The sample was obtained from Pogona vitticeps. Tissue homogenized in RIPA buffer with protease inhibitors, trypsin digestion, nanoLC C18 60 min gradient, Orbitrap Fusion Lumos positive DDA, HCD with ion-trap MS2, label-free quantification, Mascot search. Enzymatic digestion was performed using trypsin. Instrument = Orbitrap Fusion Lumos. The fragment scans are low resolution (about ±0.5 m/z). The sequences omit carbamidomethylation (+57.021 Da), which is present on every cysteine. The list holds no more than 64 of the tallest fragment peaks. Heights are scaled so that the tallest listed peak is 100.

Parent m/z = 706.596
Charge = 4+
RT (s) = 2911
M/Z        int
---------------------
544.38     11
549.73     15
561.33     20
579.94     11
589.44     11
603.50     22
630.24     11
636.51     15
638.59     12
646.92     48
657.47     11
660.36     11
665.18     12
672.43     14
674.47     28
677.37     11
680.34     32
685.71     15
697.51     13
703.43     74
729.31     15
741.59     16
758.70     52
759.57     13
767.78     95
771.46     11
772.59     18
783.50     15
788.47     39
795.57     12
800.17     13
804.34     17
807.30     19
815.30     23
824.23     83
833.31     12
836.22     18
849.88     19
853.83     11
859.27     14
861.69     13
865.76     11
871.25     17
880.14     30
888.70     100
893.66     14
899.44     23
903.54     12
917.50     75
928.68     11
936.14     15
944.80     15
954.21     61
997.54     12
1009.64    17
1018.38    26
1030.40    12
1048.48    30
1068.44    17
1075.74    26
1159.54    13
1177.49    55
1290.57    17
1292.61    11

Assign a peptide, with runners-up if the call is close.
1. KMEGDLNEMEIQLSHANRHAAEATK (0.99)

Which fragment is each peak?
* 888.70 = y16^2+
* 767.78 = y14^2+
* 824.23 = y15^2+
* 917.50 = b8
* 703.43 = y13^2+
* 954.21 = y17^2+
* 1177.49 = b10
* 646.92 = y12^2+
* 788.47 = b7
* 1048.48 = b9
* 674.47 = b6
* 1075.74 = y19^2+
* 899.44 = b8-18 or y24^3+
* 603.50 = y11^2+
* 561.33 = b5
* 1290.57 = b11
* 1159.54 = b10-18
* 997.54 = y9
* 771.46 = b7-17
* 589.44 = b10^2+

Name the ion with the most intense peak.
m/z 888.70 is y16^2+: the last 16 residues (EIQLSHANRHAAEATK), charge 2+.